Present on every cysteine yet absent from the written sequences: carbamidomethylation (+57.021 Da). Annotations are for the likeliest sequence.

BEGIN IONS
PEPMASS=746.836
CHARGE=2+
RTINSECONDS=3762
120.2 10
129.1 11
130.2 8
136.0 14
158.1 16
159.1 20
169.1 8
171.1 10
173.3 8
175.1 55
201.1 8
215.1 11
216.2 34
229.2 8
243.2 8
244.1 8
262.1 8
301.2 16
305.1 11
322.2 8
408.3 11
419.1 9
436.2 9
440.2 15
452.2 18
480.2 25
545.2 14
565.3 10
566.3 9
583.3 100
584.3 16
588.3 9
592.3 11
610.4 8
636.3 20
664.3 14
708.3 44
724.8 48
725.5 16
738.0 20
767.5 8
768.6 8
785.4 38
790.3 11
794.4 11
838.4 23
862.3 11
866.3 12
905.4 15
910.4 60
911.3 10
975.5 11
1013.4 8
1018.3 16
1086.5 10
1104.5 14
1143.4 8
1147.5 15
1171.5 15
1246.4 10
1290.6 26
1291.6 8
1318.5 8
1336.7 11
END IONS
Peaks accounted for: 175.1: y1 +R, 322.2: y2 +F, 436.2: y4 +GG, 583.3: y5 +F, 785.4: y7 +SD, 1013.4: y9 +ID, 159.1: b2 +TG, 216.2: b3 +G, 480.2: b5 +LE(na), 708.3: b7 +ID, 910.4: b9 +SD, 1171.5: b12 +FGG, 1318.5: b13 +F, 158.1: y1-NH3, 305.1: y2-NH3, 419.1: y4-NH3, 301.2: a4, 452.2: a5, 1290.6: a13, 565.3: a6 or y5-H2O, 738.0: parent-H2O++, 584.3: y5 M+1, 911.3: b9 M+1
Match: TGGLEIDSDFGGFR plus a sodium ion in place of a proton (+21.982 Da), site not determined (prob. 90%)
Organism: Homo sapiens
Precursor neutral mass: 1491.657 Da

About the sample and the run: Biological source: Homo sapiens. Experimental condition: run type: fraction series; strain: HCCLM3; material: cultured cells; health: hepatocellular carcinoma; medium: DMEM with 10% fetal bovine serum; extract: whole-cell lysate tryptic peptides, high-pH reversed-phase fractionated; fraction: 3. The protein sample was treated with trypsin for digestion. Fragmentation: HCD; instrument: Q Exactive HF. Fragments were measured at unit resolution, so match them within 0.5 m/z.